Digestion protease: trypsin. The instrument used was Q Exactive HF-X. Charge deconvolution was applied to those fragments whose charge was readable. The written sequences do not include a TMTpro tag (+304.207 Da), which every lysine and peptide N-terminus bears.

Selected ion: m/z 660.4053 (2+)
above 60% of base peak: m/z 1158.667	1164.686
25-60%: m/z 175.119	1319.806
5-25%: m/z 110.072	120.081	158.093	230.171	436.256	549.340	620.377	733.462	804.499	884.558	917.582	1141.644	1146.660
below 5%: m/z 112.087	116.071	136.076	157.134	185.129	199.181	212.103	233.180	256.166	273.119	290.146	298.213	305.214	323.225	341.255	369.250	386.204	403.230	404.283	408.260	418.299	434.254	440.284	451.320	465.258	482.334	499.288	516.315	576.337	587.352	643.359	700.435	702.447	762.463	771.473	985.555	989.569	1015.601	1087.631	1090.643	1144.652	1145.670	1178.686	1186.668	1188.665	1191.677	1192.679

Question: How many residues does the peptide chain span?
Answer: It contains 9 residues.

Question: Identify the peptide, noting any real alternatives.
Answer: MLALALLDR - confident, 99%

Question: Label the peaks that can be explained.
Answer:
175.119 → y1
290.146 → y2
403.230 → y3
516.315 → y4
587.352 → y5
700.435 → y6
771.473 → y7
884.558 → y8
436.256 → b1
549.340 → b2
620.377 → b3
733.462 → b4
804.499 → b5
917.582 → b6
158.093 → y1-NH3
273.119 → y2-NH3
386.204 → y3-NH3
499.288 → y4-NH3
408.260 → a1
1319.806 → p
256.166 → int ALA
298.213 → int LAL
369.250 → int LALA
112.087 → immonium R-NH3
305.214 → intact tag

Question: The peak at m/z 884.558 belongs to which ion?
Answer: The peak at m/z 884.558 comes from y8, that is, the last 8 residues (LALALLDR), charge 1+.

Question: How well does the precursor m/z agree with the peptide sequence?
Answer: Taking 660.4056 as the calculated m/z, the error equals -0.5 ppm.

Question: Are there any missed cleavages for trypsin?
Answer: The peptide contains none.